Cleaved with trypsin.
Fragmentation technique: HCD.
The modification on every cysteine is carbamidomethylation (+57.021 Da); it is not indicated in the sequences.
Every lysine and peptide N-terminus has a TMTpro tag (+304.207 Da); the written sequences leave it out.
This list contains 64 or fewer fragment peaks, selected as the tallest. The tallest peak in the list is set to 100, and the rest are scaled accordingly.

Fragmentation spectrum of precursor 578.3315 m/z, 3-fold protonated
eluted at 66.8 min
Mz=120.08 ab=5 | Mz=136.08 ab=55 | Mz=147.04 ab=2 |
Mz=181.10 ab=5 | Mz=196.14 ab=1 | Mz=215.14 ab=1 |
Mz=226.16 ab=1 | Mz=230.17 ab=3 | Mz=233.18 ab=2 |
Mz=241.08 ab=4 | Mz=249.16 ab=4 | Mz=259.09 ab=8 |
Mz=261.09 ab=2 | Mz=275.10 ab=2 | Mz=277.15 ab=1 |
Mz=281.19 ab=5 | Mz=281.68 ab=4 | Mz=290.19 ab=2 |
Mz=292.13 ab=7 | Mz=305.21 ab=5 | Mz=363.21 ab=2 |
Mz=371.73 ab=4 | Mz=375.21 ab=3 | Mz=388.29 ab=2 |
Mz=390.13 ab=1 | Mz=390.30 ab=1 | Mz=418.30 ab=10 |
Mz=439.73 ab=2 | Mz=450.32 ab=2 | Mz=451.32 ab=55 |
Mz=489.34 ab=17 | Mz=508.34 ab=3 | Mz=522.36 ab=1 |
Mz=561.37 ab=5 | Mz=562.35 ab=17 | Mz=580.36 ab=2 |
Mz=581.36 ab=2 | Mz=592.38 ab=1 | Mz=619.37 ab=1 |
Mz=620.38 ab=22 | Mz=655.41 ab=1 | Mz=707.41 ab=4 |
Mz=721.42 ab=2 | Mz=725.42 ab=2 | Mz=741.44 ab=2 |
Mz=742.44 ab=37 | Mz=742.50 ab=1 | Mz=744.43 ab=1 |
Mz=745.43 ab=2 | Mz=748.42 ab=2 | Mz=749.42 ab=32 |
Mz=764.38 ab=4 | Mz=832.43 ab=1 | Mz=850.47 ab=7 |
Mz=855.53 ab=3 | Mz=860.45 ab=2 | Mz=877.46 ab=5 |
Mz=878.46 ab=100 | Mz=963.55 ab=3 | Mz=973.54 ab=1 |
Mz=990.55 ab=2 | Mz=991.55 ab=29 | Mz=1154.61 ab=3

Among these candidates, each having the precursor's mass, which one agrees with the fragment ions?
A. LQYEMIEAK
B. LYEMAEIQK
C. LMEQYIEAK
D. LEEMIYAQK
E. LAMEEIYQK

Option E. Per candidate, the matched b and y ions number 4 for A, 6 for B, 4 for C, 5 for D and 13 for E.

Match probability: 0.99
Peak identities:
  136.08 imm Y
  226.16 y1++
  241.08 int EE-H2O
  249.16 int IY-CO
  259.09 int EE
  261.09 int ME
  277.15 int IY
  281.68 y2-NH3++
  290.19 y2++
  292.13 int YQ
  305.21 whole tag
  363.21 y3-NH3++
  371.73 y3++
  390.13 int MEE
  390.30 a1
  418.30 b1
  451.32 y1
  489.34 b2
  561.37 y2-H2O
  562.35 y2-NH3
  592.38 a3
  620.38 b3
  721.42 a4
  725.42 y3-NH3
  742.44 y3
  749.42 b4
  850.47 a5
  855.53 y4
  860.45 b5-H2O
  878.46 b5
  963.55 a6
  973.54 b6-H2O
  991.55 b6
  1154.61 b7